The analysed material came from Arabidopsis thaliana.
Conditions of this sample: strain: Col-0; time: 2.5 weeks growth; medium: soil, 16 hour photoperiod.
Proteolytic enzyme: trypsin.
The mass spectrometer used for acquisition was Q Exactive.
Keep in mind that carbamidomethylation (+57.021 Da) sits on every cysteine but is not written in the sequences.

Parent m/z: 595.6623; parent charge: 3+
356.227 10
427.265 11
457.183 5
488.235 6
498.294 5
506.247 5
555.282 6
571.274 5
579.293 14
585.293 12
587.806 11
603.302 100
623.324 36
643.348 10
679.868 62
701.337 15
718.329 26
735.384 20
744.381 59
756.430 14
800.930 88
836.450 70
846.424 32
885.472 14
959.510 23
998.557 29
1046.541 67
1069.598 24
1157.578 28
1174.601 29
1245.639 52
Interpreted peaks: 488.235 (y4-H2O); 506.247 (y4); 579.293 (y10-NH3²⁺); 585.293 (y5-H2O); 587.806 (y10²⁺); 603.302 (y5); 623.324 (y11²⁺); 679.868 (y12²⁺); 718.329 (y6); 735.384 (y13-H2O²⁺); 744.381 (y13²⁺); 800.930 (y14²⁺); 836.450 (y15²⁺); 846.424 (y7); 959.510 (y8); 1046.541 (y9); 1157.578 (y10-NH3); 1174.601 (y10); 1245.639 (y11)
Top candidate: IALELAQSLKDPTEEK (99%)
PTMs: none | Calculated monoisotopic mass: 1783.9567 Da | Error: +4.7 ppm | Backbone bonds with an ion: 12 of 15 | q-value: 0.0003 | Protein: Protein FLUORESCENT IN BLUE LIGHT, chloroplastic (FLU, Q940U6) | Position in protein: 228-243 | Organism: Arabidopsis thaliana | Observed mass: 1783.965 Da